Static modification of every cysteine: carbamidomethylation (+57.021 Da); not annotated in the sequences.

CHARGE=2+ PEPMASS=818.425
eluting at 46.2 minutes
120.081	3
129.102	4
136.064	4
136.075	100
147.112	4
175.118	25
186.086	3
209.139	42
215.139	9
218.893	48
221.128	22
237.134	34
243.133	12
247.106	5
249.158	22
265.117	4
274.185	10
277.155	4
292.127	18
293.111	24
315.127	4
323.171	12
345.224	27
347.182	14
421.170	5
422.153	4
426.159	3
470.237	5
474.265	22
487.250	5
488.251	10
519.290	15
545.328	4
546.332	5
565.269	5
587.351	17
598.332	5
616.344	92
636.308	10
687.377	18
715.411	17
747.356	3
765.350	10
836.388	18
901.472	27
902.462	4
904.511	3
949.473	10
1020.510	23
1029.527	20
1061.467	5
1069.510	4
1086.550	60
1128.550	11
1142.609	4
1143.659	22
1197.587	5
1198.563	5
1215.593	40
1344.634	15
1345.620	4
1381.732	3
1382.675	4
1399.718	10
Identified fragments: Imm-F = 120.081, y1-H2O = 129.102, y1 = 147.112, a2 = 209.139, b2 = 237.134, y2-NH3 = 277.155, int(PPQ) = 323.171, b3-H2O = 347.182, int(PPQF) = 470.237, y4 = 519.290, b5 = 565.269, y5 = 616.344, b6 = 636.308, y6 = 687.377, b7 = 765.350, b8 = 836.388, b9 = 949.473, b10 = 1020.510, y11 = 1142.609, b12-NH3 = 1197.587, y13 = 1399.718
ID: HVQEAAEAIAPPQFK, 99%
PTMs: none; Elemental formula: C74H114N20O22; Matched intensity: 34%; Protein match: Titin (sls, Q9I7U4); Position in protein: 879-893; Organism: Drosophila melanogaster; Stretches of unproven order: H1-V2, Q3-E4, P12-F14

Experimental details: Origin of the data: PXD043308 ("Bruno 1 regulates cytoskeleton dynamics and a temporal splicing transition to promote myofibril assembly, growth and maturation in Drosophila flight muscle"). The material is from Drosophila melanogaster. Experimental condition: material: flight muscle. For digestion, trypsin was used. Fragment spectra were generated by HCD and measured on Q Exactive HF.